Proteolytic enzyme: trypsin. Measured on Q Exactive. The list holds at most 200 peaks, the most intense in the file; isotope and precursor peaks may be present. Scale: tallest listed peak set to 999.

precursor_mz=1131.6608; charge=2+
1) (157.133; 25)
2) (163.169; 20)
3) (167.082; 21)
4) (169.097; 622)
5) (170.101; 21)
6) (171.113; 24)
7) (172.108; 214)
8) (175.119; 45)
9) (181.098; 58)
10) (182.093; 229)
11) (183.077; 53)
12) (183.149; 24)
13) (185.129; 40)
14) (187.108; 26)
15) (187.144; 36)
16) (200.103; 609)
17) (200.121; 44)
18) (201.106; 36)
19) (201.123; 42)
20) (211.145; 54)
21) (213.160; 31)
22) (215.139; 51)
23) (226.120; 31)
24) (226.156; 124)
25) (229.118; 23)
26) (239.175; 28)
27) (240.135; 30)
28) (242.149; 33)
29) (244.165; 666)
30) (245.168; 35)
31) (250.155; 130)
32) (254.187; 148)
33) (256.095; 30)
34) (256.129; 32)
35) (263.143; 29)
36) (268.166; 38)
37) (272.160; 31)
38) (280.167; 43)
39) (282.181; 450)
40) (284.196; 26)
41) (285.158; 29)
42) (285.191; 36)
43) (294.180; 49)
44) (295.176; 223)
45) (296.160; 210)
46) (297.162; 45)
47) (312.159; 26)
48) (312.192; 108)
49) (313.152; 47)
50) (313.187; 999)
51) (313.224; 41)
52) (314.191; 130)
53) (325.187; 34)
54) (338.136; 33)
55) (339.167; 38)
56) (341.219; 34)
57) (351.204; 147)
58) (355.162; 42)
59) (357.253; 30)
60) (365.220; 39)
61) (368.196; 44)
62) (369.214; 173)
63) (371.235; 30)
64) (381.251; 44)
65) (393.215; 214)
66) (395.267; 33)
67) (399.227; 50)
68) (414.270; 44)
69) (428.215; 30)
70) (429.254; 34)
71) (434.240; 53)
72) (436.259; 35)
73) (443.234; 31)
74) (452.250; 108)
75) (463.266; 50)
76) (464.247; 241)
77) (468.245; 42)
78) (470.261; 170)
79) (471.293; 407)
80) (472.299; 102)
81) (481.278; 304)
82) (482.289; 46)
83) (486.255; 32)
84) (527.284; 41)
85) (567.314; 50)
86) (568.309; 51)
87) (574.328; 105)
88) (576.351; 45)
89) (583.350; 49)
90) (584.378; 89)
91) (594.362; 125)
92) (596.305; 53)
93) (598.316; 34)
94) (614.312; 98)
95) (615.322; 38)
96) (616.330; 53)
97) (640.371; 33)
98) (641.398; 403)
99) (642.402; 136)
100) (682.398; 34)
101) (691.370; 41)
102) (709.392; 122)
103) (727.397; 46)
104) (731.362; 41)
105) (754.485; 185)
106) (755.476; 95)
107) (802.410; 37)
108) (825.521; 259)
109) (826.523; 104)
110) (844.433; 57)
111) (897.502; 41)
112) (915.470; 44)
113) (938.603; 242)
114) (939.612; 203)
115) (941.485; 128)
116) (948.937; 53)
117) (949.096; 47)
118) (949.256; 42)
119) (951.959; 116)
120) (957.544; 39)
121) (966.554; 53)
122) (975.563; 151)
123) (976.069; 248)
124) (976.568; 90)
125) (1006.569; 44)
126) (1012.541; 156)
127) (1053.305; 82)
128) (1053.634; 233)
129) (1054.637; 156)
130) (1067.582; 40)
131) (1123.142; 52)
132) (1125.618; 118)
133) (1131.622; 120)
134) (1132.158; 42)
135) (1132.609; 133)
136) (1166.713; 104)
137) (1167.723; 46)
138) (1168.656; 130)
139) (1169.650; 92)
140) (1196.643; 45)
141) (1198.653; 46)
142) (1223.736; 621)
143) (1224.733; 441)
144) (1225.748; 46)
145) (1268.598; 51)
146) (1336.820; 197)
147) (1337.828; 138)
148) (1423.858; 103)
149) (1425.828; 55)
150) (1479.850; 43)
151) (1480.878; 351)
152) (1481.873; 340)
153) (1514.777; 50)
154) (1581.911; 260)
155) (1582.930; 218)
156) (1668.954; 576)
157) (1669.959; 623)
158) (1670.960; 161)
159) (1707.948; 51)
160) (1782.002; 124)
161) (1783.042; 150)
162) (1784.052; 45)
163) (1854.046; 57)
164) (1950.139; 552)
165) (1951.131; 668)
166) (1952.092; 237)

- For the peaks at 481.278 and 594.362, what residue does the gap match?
  That is a gap of 113.084, so it matches leucine or isoleucine (L/I) (residue mass 113.084).

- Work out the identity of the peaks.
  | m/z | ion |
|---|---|
| 244.165 | y2 +PK |
| 357.253 | y3 +L |
| 414.270 | y4 +G |
| 471.293 | y5 +G |
| 584.378 | y6 +I |
| 641.398 | y7 +G |
| 754.485 | y8 +L |
| 825.521 | y9 +A |
| 938.603 | y10 +I |
| 1053.634 | y11 +D |
| 1166.713 | y12 +L |
| 1223.736 | y13 +G |
| 1336.820 | y14 +L |
| 1423.858 | y15 +S |
| 1480.878 | y16 +G |
| 1581.911 | y17 +T |
| 1668.954 | y18 +S |
| 1950.139 | y21 +PAI |
| 975.563 | y21++ |
| 200.103 | b2 +QA |
| 313.187 | b3 +I |
| 481.278 | b5 +PA |
| 594.362 | b6 +I |
| 226.156 | y2-H2O |
| 966.554 | y21-H2O++ |
| 182.093 | b2-H2O |
| 183.077 | b2-NH3 |
| 295.176 | b3-H2O |
| 296.160 | b3-NH3 |
| 393.215 | b4-NH3 |
| 463.266 | b5-H2O |
| 464.247 | b5-NH3 |
| 576.351 | b6-H2O |
| 172.108 | a2 |
| 285.191 | a3 |
| 1123.142 | parent-NH3++ |
| 157.133 | int AI-CO |
| 169.097 | int PA |
| 171.113 | int LG |
| 183.149 | int IP-CO |
| 185.129 | int AI |
| 201.123 | int IS |
| 211.145 | int IP |
| 229.118 | int LD |
| 242.149 | int ALG |
| 268.166 | int GLP |
| 272.160 | int AIS |
| 282.181 | int AIP |
| 284.196 | int LGL |
| 285.158 | int GIGG |
| 325.187 | int GGLP |
| 341.219 | int LGIG |
| 369.214 | int PAIS |
| 395.267 | int IPAI |
| 399.227 | int LGLD |
| 470.261 | int PAIST |
| 527.284 | int PAISTG |
| 170.101 | int PA 13C |
| 201.106 | b2 13C |
| 245.168 | y2 13C |
| 297.162 | b3-NH3 13C |
| 314.191 | b3 13C |
| 472.299 | y5 13C |
| 642.402 | y7 13C |
| 826.523 | y9 13C |
| 939.612 | y10 13C |
| 976.069 | y21++ 13C |
| 976.568 | y21++ 13C2 |
| 1054.637 | y11 13C |
| 1167.723 | y12 13C |
| 1224.733 | y13 13C |
| 1337.828 | y14 13C |
| 1481.873 | y16 13C |
| 1669.959 | y18 13C |
| 1670.960 | y18 13C2 |
| 1951.131 | y21 13C |

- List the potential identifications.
  QAIPAISTGSLGLDIALGIGGLPK (prob. 99%)

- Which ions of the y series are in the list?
  y2, y3, y4, y5, y6, y7, y8, y9, y10, y11, y12, y13, y14, y15, y16, y17, y18 and y21.

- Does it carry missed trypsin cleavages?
  No, none.